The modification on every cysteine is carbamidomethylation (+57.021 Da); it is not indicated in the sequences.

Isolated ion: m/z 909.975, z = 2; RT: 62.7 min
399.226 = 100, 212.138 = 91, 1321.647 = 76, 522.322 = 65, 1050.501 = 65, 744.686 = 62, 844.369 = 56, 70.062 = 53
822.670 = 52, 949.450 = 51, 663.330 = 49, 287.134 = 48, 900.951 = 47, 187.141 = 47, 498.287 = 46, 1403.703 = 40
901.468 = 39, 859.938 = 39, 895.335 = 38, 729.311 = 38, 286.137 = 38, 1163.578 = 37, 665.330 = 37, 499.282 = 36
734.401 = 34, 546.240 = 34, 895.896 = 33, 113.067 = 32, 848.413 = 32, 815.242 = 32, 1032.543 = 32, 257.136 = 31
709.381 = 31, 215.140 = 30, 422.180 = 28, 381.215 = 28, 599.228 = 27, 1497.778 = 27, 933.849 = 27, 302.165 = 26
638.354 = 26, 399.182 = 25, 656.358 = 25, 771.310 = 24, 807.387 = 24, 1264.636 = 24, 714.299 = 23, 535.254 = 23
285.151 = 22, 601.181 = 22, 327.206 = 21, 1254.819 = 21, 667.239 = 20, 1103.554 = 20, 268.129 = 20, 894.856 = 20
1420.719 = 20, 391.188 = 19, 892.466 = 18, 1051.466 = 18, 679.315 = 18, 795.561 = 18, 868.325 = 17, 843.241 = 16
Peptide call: PSTLVGTITTNAGALSCR
Est. probability: 99%
Next best: none in contention
Calculated monoisotopic mass: 1817.9305 Da | Backbone bonds with an ion: 10 of 17 | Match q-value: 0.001 | Precursor neutral mass: 1817.935 Da | Order not fixed by the main ion series: P1-T3, N11-A12, G13-L15, S16-R18
What each peak is: 399.23 b4, 1321.65 y13, 1050.50 y10, 70.06 Imm-P, 949.45 y9, 663.33 y6, 287.13 TNA internal, 900.95 precursor-H2O++, 498.29 b5, 1403.70 y14-NH3, 901.47 precursor-NH3++, 286.14 b3, 1163.58 y11, 848.41 y8, 422.18 y3, 381.22 b4-H2O, 638.35 b7-H2O, 656.36 b7, 1264.64 y12, 268.13 b3-H2O, 1420.72 y14

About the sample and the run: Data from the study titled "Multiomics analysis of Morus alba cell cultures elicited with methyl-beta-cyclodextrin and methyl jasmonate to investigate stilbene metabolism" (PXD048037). The sample was taken from Morus alba. Lyophilized cells washed, phenol protein extraction, methanol/ammonium acetate precipitation, trypsin digestion, C18 cleanup; Agilent 1290 UHPLC with AdvanceBio Peptide mapping column, 3-40% ACN gradient, 6550 iFunnel Q-TOF, Auto MS/MS top 20, label-free. Sample details: material: suspension culture cells; extract: total protein, phenol extraction, tryptic digest; treatment: control (unelicited); time: 72 h. The proteins were cleaved with trypsin. Fragmentation by CID; spectra measured on 6550 iFunnel Q-TOF LC/MS.